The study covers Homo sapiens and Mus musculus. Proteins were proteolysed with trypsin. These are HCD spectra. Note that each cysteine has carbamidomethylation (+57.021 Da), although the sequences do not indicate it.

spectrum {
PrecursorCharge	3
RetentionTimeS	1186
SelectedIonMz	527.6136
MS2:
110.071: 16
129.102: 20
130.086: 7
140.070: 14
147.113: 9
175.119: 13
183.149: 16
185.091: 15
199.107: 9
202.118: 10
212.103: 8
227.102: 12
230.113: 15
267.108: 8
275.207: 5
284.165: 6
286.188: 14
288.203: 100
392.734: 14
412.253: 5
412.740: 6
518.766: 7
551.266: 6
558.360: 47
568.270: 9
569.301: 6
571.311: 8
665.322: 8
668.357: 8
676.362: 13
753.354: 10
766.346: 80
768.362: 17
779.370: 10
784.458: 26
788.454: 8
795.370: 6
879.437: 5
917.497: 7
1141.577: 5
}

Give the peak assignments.
| m/z | ion |
|---|---|
| 129.102 | y1-H2O |
| 130.086 | y1-NH3 |
| 147.113 | y1 |
| 202.118 | a2 |
| 212.103 | b2-H2O |
| 230.113 | b2 |
| 275.207 | y2 |
| 392.734 | y7++ |
| 412.253 | internal PSVK |
| 558.360 | y5 |
| 568.270 | internal PIENN |
| 665.322 | b6-H2O |
| 676.362 | y12++ |
| 779.370 | b7-H2O |
| 784.458 | y7 |
| 1141.577 | y10 |

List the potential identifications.
  QTPIENNPEPSVKK: 0.99

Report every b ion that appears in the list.
b2.

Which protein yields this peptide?
Ankyrin repeat and sterile alpha motif domain-containing protein 1B (Anks1b, Q8BIZ1, Mus musculus), residues 650 to 663.

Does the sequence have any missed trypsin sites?
1, after K13.

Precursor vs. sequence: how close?
The theoretical m/z is 527.6141, which gives an error of -1.0 ppm.